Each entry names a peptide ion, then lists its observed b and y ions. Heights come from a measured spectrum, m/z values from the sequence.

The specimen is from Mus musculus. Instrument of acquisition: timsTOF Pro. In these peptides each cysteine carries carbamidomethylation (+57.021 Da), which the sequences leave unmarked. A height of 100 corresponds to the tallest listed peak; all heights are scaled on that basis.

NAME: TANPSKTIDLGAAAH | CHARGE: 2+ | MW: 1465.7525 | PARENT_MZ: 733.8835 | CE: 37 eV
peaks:
298.151 ... 81 y3
369.188 ... 27 y4
426.210 ... 100 y5
539.294 ... 54 y6
654.321 ... 42 y7
767.405 ... 29 y8
868.452 ... 15 y9
928.473 ... 27 b9
996.547 ... 76 y10
1083.579 ... 46 y11

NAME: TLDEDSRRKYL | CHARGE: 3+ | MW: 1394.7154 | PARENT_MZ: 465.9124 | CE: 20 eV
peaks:
330.166 ... 9 b3
411.751 ... 30 y6++
469.264 ... 2 y7++
533.786 ... 20 y8++
551.286 ... 16 b9++
574.235 ... 13 b5
579.361 ... 20 y4
591.299 ... 100 y9++
647.841 ... 30 y10++

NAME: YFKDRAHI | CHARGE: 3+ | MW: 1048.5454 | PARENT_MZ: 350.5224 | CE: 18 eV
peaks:
311.139 ... 45 b2
370.214 ... 42 y6++
443.748 ... 100 y7++
459.733 ... 40 b7++
496.299 ... 24 y4
554.261 ... 21 b4
611.326 ... 56 y5
739.421 ... 19 y6

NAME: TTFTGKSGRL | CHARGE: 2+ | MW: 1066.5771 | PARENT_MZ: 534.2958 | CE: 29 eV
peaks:
350.171 ... 45 b3
432.257 ... 15 y4
451.219 ... 37 b4
560.352 ... 100 y5
617.373 ... 51 y6
718.421 ... 92 y7
865.489 ... 52 y8

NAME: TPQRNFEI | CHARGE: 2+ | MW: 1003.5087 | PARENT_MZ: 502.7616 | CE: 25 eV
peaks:
327.166 ... 64 b3
408.213 ... 65 y3
483.267 ... 64 b4
522.256 ... 43 y4
597.310 ... 84 b5
678.357 ... 46 y5
744.379 ... 66 b6
806.416 ... 71 y6
873.421 ... 100 b7
903.468 ... 59 y7